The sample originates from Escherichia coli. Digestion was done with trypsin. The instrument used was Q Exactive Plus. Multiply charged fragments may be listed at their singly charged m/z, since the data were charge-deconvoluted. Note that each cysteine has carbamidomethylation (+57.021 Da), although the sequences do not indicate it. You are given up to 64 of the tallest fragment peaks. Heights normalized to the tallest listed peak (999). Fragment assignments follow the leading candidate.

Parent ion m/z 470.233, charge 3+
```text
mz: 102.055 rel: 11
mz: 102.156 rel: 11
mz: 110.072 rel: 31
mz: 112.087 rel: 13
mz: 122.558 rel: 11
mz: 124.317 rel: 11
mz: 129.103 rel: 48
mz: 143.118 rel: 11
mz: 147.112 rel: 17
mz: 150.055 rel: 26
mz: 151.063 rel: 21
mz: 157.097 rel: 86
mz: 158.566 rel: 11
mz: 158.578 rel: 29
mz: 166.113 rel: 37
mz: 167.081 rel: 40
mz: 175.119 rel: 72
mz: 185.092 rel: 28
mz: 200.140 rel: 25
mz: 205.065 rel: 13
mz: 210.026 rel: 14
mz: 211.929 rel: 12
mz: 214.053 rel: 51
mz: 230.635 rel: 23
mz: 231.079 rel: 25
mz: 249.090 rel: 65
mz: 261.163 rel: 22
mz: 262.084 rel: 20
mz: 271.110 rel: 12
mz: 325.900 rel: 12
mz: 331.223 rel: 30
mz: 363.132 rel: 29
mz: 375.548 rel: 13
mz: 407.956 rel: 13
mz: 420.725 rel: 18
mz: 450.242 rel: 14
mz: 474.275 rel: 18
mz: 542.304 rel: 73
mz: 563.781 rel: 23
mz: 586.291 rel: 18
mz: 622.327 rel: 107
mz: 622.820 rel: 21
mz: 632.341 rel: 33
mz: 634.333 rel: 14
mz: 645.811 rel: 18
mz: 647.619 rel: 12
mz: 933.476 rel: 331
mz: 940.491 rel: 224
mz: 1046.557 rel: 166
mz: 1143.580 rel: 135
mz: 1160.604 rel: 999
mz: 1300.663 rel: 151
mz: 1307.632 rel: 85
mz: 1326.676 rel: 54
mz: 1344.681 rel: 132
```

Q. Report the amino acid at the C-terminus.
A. Arginine (R).

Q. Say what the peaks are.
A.
y1	175.119
y2	331.223
y2^2+	166.113
y3^2+	230.635
y8	933.476
y9	1046.557
y10	1160.604
y11	1307.632
b2	249.090
b3	363.132
y10-17	1143.580
y11-17^2+	645.811
b2-64	185.092
b2-18	231.079
M[Oxidation]N internal	262.084
imm. E	102.055
imm. R-17	112.087

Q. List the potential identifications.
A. {"TM[Oxidation]NLGTVSEERR": "99%"}

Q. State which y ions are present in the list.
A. y1, y2, y3, y8, y9, y10 and y11.